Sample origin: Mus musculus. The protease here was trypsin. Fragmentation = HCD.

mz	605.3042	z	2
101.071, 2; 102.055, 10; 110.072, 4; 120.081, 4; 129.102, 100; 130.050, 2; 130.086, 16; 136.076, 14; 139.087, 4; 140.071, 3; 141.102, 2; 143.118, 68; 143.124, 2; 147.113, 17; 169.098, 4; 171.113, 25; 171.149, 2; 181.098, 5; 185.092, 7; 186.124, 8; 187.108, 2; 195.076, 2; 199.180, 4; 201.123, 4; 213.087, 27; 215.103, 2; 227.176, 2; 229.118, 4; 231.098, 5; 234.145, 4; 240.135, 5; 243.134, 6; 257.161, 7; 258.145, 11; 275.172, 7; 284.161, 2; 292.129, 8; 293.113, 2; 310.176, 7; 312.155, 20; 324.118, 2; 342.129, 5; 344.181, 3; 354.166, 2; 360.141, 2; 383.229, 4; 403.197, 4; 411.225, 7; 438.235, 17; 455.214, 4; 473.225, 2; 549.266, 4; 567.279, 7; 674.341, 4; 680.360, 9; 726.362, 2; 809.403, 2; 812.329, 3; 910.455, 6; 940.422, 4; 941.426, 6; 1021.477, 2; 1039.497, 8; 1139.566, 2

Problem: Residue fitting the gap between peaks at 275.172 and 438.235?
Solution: Observed difference: 163.063. Matching residue: tyrosine (Y). Residue mass: 163.063.

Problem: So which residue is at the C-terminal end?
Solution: That is lysine (K).

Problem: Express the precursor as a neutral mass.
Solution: 1208.594 Da, found by subtracting 1.00728 from the m/z and multiplying the difference by 2.

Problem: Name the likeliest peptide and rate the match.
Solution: {"AVETELEYQK": "99%"}

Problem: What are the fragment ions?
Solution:
  101.07 imm(Q)
  102.06 imm(E)
  129.10 y1-H2O
  130.09 y1-NH3
  136.08 imm(Y)
  143.12 a2
  147.11 y1
  171.11 b2
  257.16 y2-H2O
  258.15 y2-NH3
  275.17 y2
  342.13 ETE-H2O internal
  344.18 TEL internal
  360.14 ETE internal
  438.24 y3
  473.23 ETEL internal
  549.27 y4-H2O
  567.28 y4
  680.36 y5
  809.40 y6
  910.46 y7
  1021.48 y8-H2O
  1039.50 y8

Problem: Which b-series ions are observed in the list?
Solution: b2.

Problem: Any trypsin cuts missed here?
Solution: Missed sites: 0.

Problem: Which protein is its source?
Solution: Disheveled-associated activator of morphogenesis 1 (Daam1, Q8BPM0), residues 904 to 913.

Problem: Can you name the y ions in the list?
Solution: y1, y2, y3, y4, y5, y6, y7 and y8.